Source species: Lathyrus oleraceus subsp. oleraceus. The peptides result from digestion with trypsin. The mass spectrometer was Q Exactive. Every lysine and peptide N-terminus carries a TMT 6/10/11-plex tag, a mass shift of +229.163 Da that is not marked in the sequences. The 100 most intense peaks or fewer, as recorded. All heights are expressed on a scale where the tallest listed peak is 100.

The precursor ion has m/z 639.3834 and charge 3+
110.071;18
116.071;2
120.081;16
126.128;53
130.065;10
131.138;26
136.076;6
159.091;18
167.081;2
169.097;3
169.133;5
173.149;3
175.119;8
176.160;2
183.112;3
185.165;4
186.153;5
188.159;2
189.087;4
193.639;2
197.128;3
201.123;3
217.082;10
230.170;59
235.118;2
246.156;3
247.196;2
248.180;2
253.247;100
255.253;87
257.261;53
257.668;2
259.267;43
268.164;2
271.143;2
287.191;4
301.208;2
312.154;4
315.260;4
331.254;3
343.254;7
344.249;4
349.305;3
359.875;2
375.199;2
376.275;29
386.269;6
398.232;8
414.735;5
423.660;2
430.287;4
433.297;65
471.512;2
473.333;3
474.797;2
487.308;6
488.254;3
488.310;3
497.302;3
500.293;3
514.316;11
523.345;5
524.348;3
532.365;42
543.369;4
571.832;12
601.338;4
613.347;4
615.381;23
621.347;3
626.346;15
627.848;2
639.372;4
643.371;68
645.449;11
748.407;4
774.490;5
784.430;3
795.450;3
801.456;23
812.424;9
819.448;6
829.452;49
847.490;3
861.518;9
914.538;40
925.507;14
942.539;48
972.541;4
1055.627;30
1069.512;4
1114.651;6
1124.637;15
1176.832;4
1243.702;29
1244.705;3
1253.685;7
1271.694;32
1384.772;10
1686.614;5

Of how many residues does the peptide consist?
12 amino acid residues.

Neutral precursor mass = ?
Result 1915.128 Da; calc: (m/z − 1.00728) × 3.

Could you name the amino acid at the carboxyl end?
Lysine [K].

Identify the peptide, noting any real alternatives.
{"RQEWLLSELVGK": "99%"}

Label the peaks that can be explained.
126.128 is reporter ion, 131.138 is reporter ion, 159.091 is imm W, 183.112 is int(LS-H2O), 189.087 is int(SE-CO), 193.639 is b1++, 201.123 is int(LS), 217.082 is int(SE), 230.170 is intact tag, 257.668 is b2++, 376.275 is y1, 386.269 is b1, 433.297 is y2, 497.302 is b2-NH3, 532.365 is y3, 571.832 is b7++, 615.381 is a3, 626.346 is b3-NH3, 643.371 is b3, 645.449 is y4, 774.490 is y5, 801.456 is a4, 812.424 is b4-NH3, 829.452 is b4, 861.518 is y6, 914.538 is a5, 925.507 is b5-NH3, 942.539 is b5, 1055.627 is b6, 1124.637 is b7-H2O, 1243.702 is a8, 1244.705 is a8 iso1, 1253.685 is b8-H2O, 1271.694 is b8, 1384.772 is b9

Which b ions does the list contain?
b1, b2, b3, b4, b5, b6, b7, b8 and b9.